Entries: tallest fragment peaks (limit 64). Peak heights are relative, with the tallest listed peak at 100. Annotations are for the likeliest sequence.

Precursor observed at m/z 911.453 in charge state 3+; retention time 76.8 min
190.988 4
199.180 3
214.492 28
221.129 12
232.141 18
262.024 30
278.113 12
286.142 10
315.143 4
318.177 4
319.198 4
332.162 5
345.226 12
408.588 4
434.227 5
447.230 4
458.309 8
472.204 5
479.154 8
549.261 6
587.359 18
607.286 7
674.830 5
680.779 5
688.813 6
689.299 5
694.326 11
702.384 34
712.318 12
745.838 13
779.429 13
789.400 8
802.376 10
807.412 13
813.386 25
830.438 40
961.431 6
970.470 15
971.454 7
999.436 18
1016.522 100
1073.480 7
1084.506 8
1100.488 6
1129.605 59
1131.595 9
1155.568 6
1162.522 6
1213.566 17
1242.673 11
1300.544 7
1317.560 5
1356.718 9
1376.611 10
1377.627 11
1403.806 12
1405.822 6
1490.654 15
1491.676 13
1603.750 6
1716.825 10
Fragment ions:
1016.52	y8
1129.61	y9
830.44	y7
702.38	y6
232.14	y2
587.36	y5
1213.57	b10
970.47	b8
1490.65	b12
807.41	b7
745.84	b12²⁺
278.11	int(YN)
345.23	y3
1242.67	y10
694.33	b6
1716.83	b14
1376.61	b11
802.38	b13²⁺
1356.72	y11
458.31	y4
789.40	b7-H2O
1084.51	b9
607.29	b10²⁺
1603.75	b13
688.81	b11²⁺
315.14	int(WQ)
Peptide matches:
1. ISQNNHIYNEYNILWQDELLGR (prob. 0.99)
Chemical formula: C122H182N34O38 | Calculated mass: 2731.3354 Da | Explained intensity: 60% | Cleavages seen: 15 of 21 | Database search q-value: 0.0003 | Source protein: WD repeat-containing protein, putative (PF3D7_1228800, Q8I5D0) | Position in protein: 2063-2084 | Organism: Plasmodium falciparum | Measured neutral mass: 2731.337 Da | Residues the ladder does not order: I1-H6, G21-R22

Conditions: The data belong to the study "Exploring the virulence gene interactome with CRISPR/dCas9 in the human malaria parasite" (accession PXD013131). The material is from Plasmodium falciparum 3D7. Recorded for this sample: strain: 3D7. The protease used was trypsin. Acquisition details: instrument Q Exactive HF-X, fragmentation HCD.